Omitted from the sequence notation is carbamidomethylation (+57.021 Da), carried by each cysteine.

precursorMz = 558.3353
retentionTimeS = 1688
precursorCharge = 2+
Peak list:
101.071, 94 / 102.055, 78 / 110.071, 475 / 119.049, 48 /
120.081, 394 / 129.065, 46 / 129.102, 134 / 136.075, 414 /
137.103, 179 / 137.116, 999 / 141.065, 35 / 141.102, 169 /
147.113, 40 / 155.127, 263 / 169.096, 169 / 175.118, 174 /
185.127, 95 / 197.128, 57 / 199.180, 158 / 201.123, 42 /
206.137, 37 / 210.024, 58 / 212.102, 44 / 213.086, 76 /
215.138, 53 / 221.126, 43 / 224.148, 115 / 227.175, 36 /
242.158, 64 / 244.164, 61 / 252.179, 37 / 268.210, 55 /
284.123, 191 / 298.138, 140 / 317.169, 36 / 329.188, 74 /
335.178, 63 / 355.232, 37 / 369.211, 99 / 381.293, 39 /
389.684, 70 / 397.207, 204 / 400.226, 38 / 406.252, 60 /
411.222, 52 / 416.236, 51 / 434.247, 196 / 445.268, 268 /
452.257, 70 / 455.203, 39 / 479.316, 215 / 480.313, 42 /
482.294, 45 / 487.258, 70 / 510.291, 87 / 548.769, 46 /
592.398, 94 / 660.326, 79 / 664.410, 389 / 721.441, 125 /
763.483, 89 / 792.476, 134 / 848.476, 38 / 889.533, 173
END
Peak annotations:
* 102.06 = a(1)
* 137.12 = y(1)-18
* 155.13 = y(1)
* 268.21 = y(2)
* 335.18 = b(3)-18
* 381.29 = y(3)
* 434.25 = b(4)-18
* 452.26 = b(4)
* 664.41 = y(6)
* 763.48 = y(7)
Rank 1: ESK(+8)VPADLLK(+8) - 99%
Mods: a heavy SILAC label on K3 and a heavy SILAC label on K10 | Molecular formula: C37[13C]12H86N8[15N]4O16 | Theoretical neutral mass: 1114.6569 Da | Explained intensity: 28% | Backbone bonds with an ion: 5 of 9 | Protein: DNA-dependent protein kinase catalytic subunit (PRKDC, P78527) | Residues: 3875-3884 | Taxon: Homo sapiens

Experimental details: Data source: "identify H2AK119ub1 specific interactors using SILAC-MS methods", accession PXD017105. The sample was taken from Homo sapiens. The digestion used trypsin. Run on Q Exactive, fragmented with HCD.